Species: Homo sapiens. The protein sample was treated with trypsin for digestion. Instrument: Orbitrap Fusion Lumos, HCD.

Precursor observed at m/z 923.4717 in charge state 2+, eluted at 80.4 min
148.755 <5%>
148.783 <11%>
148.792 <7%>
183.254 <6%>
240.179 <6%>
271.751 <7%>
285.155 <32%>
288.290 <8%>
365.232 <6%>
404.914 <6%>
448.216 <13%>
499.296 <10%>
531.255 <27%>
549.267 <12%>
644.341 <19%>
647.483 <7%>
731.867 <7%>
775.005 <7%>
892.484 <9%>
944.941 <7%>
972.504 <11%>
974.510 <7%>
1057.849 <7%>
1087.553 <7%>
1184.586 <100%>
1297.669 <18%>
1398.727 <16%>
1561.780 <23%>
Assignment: [Carbamidomethyl]-VQYTLPDGSTLDVGPAR
How sure: tentative
What each peak is:
148.755 <5%> ?
148.783 <11%> ?
148.792 <7%> ?
183.254 <6%> ?
240.179 <6%> ?
271.751 <7%> ?
285.155 <32%> b2
288.290 <8%> ?
365.232 <6%> ?
404.914 <6%> ?
448.216 <13%> b3
499.296 <10%> y5
531.255 <27%> b4-H2O
549.267 <12%> b4
644.341 <19%> b5-H2O
647.483 <7%> ?
731.867 <7%> ?
775.005 <7%> ?
892.484 <9%> ?
944.941 <7%> ?
972.504 <11%> y10
974.510 <7%> ?
1057.849 <7%> ?
1087.553 <7%> ?
1184.586 <100%> y12
1297.669 <18%> y13
1398.727 <16%> y14
1561.780 <23%> y15